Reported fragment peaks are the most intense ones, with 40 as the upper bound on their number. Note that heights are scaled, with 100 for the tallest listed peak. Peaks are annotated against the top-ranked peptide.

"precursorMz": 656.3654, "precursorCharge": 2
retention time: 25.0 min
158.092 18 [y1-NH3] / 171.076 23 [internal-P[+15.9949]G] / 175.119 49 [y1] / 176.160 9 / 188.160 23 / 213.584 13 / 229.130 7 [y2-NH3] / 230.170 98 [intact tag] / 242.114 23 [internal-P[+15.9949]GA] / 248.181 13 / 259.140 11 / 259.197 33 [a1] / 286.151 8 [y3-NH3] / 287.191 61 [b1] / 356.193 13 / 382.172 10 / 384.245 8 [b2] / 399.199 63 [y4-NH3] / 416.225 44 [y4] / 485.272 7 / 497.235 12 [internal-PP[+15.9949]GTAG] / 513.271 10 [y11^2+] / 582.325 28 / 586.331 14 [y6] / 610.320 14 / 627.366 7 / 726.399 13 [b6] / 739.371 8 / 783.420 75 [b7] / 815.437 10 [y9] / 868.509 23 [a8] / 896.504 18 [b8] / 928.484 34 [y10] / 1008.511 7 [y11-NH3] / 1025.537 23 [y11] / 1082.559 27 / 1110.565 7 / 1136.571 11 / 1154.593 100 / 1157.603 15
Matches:
1) [+229.1629]-GPP[+15.9949]GTAGIP[+15.9949]GAR - 0.75
Precursor neutral mass: 1310.716 Da

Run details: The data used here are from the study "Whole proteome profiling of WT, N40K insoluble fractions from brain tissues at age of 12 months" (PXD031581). Species: Mus musculus. Experimental condition: run type: fraction series; material: hippocampus; time: 12 months of age; extract: RIPA-insoluble fraction (8 M urea, 2% SDS); tmt mix: wild type and N40K transgenic; fraction: 34. Cleaved with trypsin. Tandem mass spectra were obtained on Q Exactive HF by means of HCD fragmentation.